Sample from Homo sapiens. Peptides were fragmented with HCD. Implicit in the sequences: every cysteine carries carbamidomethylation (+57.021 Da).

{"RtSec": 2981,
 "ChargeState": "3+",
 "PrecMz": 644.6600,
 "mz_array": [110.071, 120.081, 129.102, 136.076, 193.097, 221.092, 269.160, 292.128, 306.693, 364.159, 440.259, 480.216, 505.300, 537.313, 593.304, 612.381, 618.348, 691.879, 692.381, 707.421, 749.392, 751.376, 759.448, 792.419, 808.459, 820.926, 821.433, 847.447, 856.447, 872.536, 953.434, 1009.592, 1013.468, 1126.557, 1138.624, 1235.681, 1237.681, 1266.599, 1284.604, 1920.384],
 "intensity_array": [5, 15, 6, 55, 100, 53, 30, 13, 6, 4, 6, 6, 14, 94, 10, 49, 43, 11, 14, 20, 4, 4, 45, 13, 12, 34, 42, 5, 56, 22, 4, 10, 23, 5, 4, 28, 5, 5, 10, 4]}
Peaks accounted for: immonium H = 110.071 | immonium F = 120.081 | immonium Y = 136.076 | a2+ = 193.097 | b2+ = 221.092 | b3+ = 292.128 | y6++ = 306.693 | internal PEH = 364.159 | y9++ = 505.300 | y6+ = 612.381 | y11++ = 618.348 | y12++ = 691.879 | y12++ M+1 = 692.381 | y7+ = 759.448 | y14++ = 792.419 | y15++ = 820.926 | y15++ M+1 = 821.433 | y16-H2O++ = 847.447 | y16++ = 856.447 | y8+ = 872.536 | y9+ = 1009.592 | y10+ = 1138.624 | y11+ = 1235.681
Interpretation: GYAGSNFPEHIFPALVGR, probability 0.99
Modifications: none
Chemical formula: C90H130N24O24
Bonds covered: 10 of 17
Protein's organism: Homo sapiens
Observed mass: 1930.958 Da
Residues whose order the peaks leave open: G1-Y2, S5-N6, P13-R18